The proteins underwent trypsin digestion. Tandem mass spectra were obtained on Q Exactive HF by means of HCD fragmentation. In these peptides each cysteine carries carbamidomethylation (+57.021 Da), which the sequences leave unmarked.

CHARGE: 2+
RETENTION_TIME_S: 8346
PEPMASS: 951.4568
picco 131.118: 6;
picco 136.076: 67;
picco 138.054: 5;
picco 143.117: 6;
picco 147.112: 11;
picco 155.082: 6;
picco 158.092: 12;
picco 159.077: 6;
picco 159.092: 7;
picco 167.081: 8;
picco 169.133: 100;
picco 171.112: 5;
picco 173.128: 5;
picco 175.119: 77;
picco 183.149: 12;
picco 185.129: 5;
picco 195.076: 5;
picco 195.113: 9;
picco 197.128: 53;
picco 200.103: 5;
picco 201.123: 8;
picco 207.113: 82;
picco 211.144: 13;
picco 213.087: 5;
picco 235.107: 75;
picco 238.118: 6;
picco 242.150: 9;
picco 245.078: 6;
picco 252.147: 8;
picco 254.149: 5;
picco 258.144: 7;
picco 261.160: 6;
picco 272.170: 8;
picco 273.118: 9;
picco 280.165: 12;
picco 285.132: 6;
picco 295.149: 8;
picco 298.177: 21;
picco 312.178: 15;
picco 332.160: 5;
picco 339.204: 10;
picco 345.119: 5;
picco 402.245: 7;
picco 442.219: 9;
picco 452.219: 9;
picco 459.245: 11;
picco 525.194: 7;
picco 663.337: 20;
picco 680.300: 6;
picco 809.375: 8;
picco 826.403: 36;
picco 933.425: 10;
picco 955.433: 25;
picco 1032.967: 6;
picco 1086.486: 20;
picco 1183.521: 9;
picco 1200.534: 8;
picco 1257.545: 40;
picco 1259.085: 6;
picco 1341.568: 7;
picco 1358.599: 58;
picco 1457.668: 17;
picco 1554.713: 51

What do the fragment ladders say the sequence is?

A neutral mass of 1900.899 Da follows from the precursor at m/z 951.4568 with charge 2+.

From a start of water plus a proton (19.018), the y ions read from the C-terminal end:
y1 175.119: +156.101 = R
y2 312.178: +137.059 = H
y3 459.245: +147.067 = F
y5 663.337: +204.092 = a gap consistent with F + G
y6 826.403: +163.066 = Y
y7 955.433: +129.030 = E
y8 1086.486: +131.053 = M
y9 1200.534: +114.048 = N
y10 1257.545: +57.011 = G
y11 1358.599: +101.054 = T
y12 1457.668: +99.069 = V
y13 1554.713: +97.045 = P
Last y ion to MH+: 347.19 = a gap of unknown composition

These steps get as far as <347.19>PVTGNMEY<204.092>FHR, leaving the gaps open.

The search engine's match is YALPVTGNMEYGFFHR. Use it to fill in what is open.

- YAL: calculated 347.185, observed 347.19
- GF: calculated 204.090, observed 204.092
Its calculated mass is 1900.893 Da, and the precursor gives 1900.899.

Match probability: 0.99
Annotated peaks: 175.119 = y(1) | 312.178 = y(2) | 459.245 = y(3) | 663.337 = y(5) | 826.403 = y(6) | 955.433 = y(7) | 1086.486 = y(8) | 1200.534 = y(9) | 1257.545 = y(10) | 1358.599 = y(11) | 1457.668 = y(12) | 1554.713 = y(13) | 235.107 = b(2) | 158.092 = y(1)-NH3 | 295.149 = y(2)-NH3 | 442.219 = y(3)-NH3 | 809.375 = y(6)-NH3 | 1341.568 = y(11)-NH3 | 207.113 = a(2) | 159.077 = internal-TG | 169.133 = internal-PV-CO | 173.128 = internal-VT-CO | 183.149 = internal-LP-CO | 185.129 = internal-AL | 197.128 = internal-PV | 201.123 = internal-VT | 211.144 = internal-LP | 258.144 = internal-VTG | 273.118 = internal-TGN | 280.165 = internal-PVT-H2O | 285.132 = internal-FH | 298.177 = internal-PVT | 136.076 = immonium Y